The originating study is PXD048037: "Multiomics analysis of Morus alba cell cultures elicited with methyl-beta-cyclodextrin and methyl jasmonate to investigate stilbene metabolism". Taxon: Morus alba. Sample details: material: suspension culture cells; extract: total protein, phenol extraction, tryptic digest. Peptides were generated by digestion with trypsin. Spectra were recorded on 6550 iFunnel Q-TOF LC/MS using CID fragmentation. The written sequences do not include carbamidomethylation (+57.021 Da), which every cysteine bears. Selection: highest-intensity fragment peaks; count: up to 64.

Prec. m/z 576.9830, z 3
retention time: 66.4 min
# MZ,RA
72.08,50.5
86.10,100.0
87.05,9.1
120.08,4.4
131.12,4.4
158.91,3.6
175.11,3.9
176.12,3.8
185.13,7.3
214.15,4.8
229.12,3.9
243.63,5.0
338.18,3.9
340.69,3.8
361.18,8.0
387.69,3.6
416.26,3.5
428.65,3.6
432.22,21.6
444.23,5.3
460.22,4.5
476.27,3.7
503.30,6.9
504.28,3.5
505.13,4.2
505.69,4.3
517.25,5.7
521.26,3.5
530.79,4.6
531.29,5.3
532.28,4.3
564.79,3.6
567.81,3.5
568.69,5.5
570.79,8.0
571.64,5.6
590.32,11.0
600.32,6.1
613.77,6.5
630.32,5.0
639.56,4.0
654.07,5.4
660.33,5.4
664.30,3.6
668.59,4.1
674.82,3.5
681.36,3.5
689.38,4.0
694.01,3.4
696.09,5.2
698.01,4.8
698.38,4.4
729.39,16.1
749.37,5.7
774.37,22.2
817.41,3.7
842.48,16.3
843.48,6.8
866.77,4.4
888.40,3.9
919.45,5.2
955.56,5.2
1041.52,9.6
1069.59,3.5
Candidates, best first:
- KICDLVLINEVAGER: 99%
Modifications: only the fixed ones
Molecular formula: C74H129N21O24S
Share of listed intensity explained: 56%
Bond coverage: 9 of 14
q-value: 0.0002
Measured neutral mass: 1727.927 Da
Peak annotations:
  72.08 immonium V
  86.10 immonium L/I
  87.05 immonium N
  229.12 int. DL
  361.18 y3
  387.69 y7^2+
  432.22 y4
  444.23 y8^2+
  517.25 b4
  531.29 y5
  630.32 b5
  660.33 y6
  729.39 b6
  774.37 y7
  842.48 b7
  955.56 b8
  1069.59 b9